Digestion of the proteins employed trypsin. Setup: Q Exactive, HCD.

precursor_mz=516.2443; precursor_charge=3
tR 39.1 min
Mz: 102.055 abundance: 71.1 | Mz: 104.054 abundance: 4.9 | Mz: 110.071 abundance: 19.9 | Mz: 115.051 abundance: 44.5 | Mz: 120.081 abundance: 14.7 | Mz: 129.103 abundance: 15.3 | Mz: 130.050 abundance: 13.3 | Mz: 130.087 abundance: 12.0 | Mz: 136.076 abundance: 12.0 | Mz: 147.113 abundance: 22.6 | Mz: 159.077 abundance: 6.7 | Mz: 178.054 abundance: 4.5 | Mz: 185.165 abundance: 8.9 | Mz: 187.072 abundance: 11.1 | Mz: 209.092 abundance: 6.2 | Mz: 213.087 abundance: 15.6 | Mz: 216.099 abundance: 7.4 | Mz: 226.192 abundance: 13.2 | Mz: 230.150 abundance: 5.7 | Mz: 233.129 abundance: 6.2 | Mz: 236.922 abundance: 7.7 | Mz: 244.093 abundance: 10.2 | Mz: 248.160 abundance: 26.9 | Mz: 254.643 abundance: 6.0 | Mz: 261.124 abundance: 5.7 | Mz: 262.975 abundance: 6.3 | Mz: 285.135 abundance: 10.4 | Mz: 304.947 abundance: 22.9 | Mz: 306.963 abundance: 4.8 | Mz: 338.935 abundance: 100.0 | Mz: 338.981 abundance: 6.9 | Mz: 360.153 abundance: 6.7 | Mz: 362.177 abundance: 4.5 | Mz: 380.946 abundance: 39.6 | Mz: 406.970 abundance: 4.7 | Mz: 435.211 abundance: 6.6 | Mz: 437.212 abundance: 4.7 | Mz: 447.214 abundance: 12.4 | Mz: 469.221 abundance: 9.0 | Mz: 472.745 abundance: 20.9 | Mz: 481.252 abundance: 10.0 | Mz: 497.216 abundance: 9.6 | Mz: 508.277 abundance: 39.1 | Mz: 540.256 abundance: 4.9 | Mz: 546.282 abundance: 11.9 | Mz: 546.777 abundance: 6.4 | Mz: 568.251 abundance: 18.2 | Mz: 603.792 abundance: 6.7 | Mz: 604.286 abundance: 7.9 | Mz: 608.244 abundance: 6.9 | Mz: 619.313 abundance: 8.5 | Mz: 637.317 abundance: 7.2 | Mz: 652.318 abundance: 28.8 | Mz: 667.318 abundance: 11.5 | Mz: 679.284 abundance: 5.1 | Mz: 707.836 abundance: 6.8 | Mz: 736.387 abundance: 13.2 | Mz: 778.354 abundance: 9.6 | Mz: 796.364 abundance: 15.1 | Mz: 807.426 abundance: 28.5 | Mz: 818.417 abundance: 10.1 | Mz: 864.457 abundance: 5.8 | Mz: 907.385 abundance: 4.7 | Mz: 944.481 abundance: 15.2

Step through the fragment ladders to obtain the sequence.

The neutral mass of the precursor (m/z 516.2443, 3+) is 1545.711 Da.

The y ions, taken from the C-terminus, build up from water plus a proton (19.018):
y1 147.113: +128.095 = K
y2 248.160: +101.047 = T
y4 508.277: +260.117 = a gap that fits L/I + M(+15.99), or P + Y (order open)
y5 637.317: +129.040 = E
y6 736.387: +99.070 = V
y7 807.426: +71.039 = A
y8 944.481: +137.055 = H
From the last y ion to the whole peptide (MH+): 602.24 = a gap (residues unknown)

b series, N-terminal end first, starting from the mass of a proton (1.007):
b(n) 115.051: +114.044 = a mass that would fit N, or G + G
b(n) 244.093: +129.042 = E

The complement of y 944.481 lies 359.15 from b 244.093: a gap (residues unknown)

Sequence with mass gaps: [114.044 Da]E[359.15 Da]HAVE[260.117 Da]TK.

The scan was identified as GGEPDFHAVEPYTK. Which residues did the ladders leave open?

114.044 = GG (calculated 114.043)
359.15 = PDF (calculated 359.148)
260.117 = PY (calculated 260.116)
The peptide's calculated mass is 1545.710 Da.

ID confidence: confident
Peak assignments:
102.055	imm(E)
110.071	imm(H)
115.051	b2
120.081	imm(F)
129.103	y1-H2O
130.087	y1-NH3
136.076	imm(Y)
147.113	y1
216.099	a3
230.150	y2-H2O
244.093	b3
248.160	y2
254.643	y4++
360.153	PDF internal
437.212	HAVE internal
472.745	y8++
497.216	PDFH internal
508.277	y4
546.282	y9++
568.251	PDFHA internal
603.792	y10++
619.313	y5-H2O
637.317	y5
652.318	y11++
667.318	PDFHAV internal
707.836	y12-H2O++
736.387	y6
807.426	y7
944.481	y8